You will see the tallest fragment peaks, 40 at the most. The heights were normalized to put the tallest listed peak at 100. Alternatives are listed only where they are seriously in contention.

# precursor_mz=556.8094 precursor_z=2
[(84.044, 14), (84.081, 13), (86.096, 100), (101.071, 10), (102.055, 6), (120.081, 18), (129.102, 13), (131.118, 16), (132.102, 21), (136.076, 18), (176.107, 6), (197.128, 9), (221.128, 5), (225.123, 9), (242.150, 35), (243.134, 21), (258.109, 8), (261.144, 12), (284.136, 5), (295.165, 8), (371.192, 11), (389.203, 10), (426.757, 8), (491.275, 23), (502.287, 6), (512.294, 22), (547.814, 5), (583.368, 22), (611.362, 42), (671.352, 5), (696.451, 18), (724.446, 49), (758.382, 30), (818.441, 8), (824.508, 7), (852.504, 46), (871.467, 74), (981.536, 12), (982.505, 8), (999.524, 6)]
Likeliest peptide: IQLSGRYYL
Posterior probability: 99%
Elemental formula: C52H81N13O14; Monoisotopic mass: 1111.6026 Da; Matched intensity: 45%; Bonds covered: 6 of 8; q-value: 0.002; Protein match: Rap guanine nucleotide exchange factor 2 (RAPGEF2, Q9Y4G8); Location: 679-687; Order not shown by the fragments: G5-Y7
Annotated peaks: y1 = 132.102, y2 = 295.165, y5 = 671.352, y6 = 758.382, y7 = 871.467, y8 = 999.524, b2 = 242.150, y8-NH3 = 982.505, b2-NH3 = 225.123, imm Q-NH3 = 84.044, imm L/I = 86.096, imm Q = 101.071, imm Y = 136.076
Probably mixed in: RIQNVIQEL/2 at m/z 556.83, with y2 = 261.144, y3 = 389.203, y4 = 502.287, b4 = 512.294, b5 = 611.362, b6 = 724.446, b7 = 852.504

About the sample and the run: Biological source: Homo sapiens. Conditions of this sample: run type: fraction series; strain: SK-N-MC expressing HLA-A*02:01; material: cells; health: Ewing sarcoma; treatment: interferon gamma; dose: 100 IU/mL; time: 24 h; extract: HLA class I peptides (bb7.2 immunoprecipitation); fraction: 3. Was there a digestion step? No, the peptides were measured without protease treatment. Fragmentation by HCD; spectra measured on Orbitrap Fusion.